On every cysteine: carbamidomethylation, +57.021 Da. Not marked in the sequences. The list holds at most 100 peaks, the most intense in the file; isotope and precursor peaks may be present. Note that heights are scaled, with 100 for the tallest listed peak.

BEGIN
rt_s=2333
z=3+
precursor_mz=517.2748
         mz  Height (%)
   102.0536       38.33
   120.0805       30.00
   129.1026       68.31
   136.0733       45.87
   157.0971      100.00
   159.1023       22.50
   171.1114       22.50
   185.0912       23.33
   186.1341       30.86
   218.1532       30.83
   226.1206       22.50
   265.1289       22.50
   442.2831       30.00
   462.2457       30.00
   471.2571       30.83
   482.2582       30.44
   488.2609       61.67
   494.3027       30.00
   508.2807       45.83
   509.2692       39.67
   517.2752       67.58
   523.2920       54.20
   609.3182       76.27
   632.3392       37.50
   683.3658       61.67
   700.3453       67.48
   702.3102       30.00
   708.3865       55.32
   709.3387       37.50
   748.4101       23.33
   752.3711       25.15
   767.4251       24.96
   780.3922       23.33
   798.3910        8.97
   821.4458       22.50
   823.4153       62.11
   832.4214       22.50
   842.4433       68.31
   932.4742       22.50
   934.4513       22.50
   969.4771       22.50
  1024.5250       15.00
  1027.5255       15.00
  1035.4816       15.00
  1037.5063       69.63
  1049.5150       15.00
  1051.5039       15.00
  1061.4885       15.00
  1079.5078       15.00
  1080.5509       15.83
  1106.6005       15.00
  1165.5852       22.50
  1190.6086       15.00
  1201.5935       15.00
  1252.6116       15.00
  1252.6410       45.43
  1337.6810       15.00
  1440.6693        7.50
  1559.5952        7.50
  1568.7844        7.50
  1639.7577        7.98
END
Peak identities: y2 218.1532; y4 494.3027; y5 609.3182; y6 708.3865; y7 823.4153; y9 1037.5063; y10 1165.5852; y11 1252.6410; y12^2 683.3658; y13^3 488.2609; b2 185.0912; b9^2 471.2571; y1-H2O 129.1026; b9-H2O^2 462.2457; b11-H2O 1201.5935; a2 157.0971; parent^3 517.2752; immonium Y 136.0733
Peptide matches:
1. SPISKDVDVDYLAK (confidence 99%)
Molecular formula: C69H112N16O24 | Calculated monoisotopic mass: 1548.8035 Da | Mass error: -0.6 ppm | Intensity explained: 46% | Observed mass: 1548.803 Da | Order not fixed by the main ion series: D6-V7, Y11-L12, A13-K14

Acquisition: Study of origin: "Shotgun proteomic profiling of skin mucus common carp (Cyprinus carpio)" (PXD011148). The sample originates from Cyprinus carpio. Experimental condition: material: skin mucus; treatment: Ichthyophthirius multifiliis exposure by cohabitation; time: 9 days post-exposure; group: exposed 9 days. Proteolytic enzyme: trypsin. For these measurements the instrument was TripleTOF 5600.